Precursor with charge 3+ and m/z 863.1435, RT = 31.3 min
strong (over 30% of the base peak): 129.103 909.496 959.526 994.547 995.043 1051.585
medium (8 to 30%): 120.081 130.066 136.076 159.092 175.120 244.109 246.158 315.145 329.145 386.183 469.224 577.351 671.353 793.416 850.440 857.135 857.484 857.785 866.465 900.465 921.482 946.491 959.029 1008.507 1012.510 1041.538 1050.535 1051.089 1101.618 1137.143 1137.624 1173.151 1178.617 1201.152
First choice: WGAATLAVPVKDTVKEAGTDGFVVR - 90%
Cleavages seen: 15 of 24; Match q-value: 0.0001; Neutral mass: 2586.409 Da; Residues the ladder does not order: P9-V14, T19-D20, G21-V24
Peak identities: 909.496 [y17++], 995.043 [y19++ isotope], 1051.585 [y20++ isotope], 994.547 [y19++], 959.526 [y18++ isotope], 1101.618 [y21++], 315.145 [b3+], 1051.089 [y20++], 1050.535 [y10+], 159.092 [imm. W], 959.029 [y18++], 850.440 [y8+], 577.351 [y5+], 921.482 [y9+], 244.109 [b2+], 1178.617 [y11+], 120.081 [imm. F], 1137.143 [y22++], 175.120 [y1+], 1201.152 [y24++], 469.224 [b5-H2O+], 386.183 [b4+], 793.416 [y7+], 857.135 [prec-H2O+++], 671.353 [b7+]

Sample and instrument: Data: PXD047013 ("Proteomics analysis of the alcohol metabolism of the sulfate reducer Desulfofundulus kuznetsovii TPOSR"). The sample material stems from Desulfofundulus sp. TPOSR. Sample conditions: strain: TPOSR (DSM 110707); genome: GCF_011393055.1; material: cells; treatment: lactate (20 mM) as electron donor; time: mid-exponential phase. The proteins underwent trypsin digestion. The measurements used Orbitrap Exploris 480 as the mass spectrometer and HCD for fragmentation.